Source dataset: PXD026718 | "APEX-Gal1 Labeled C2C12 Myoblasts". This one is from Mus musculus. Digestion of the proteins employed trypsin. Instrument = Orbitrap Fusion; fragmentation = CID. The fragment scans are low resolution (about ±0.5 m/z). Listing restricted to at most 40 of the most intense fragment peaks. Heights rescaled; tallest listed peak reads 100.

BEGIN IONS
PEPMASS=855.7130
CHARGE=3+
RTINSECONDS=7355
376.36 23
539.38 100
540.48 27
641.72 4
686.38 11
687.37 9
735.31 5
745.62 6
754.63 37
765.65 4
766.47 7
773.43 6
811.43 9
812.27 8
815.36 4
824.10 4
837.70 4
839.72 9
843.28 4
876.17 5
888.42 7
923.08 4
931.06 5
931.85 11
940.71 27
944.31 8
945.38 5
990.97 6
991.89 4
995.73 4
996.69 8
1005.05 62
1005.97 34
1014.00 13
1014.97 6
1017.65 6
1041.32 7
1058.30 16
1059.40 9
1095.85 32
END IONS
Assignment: EAGENWQENPETYEDSFYK(tmt) (prob. 99%)
Modified residues: a TMT 6/10/11-plex tag on K19 | Formula: C111[13C]4H158N25[15N]O41 | Explained intensity: 74% | Bonds covered: 9 of 18 | From protein: Voltage-dependent calcium channel subunit alpha-2/delta-1 (Cacna2d1, O08532) | Taxon: Mus musculus | Observed mass: 2564.117 Da | Order taken from the database: E1-Q7, P10-Y13
Peak assignments:
376.36 y(1)
539.38 y(2)
540.48 y(2)+i
686.38 y(3)
754.63 y(10)(2+)
773.43 y(4)
811.43 y(11)(2+)
815.36 b(7)
839.72 b(14)(2+)
876.17 y(12)(2+)
888.42 y(5)
940.71 b(16)(2+)
944.31 b(8)
945.38 b(8)+i
1005.05 b(17)-H2O(2+)
1014.00 b(17)(2+)
1017.65 y(6)
1058.30 b(9)
1059.40 b(9)+i
1095.85 b(18)(2+)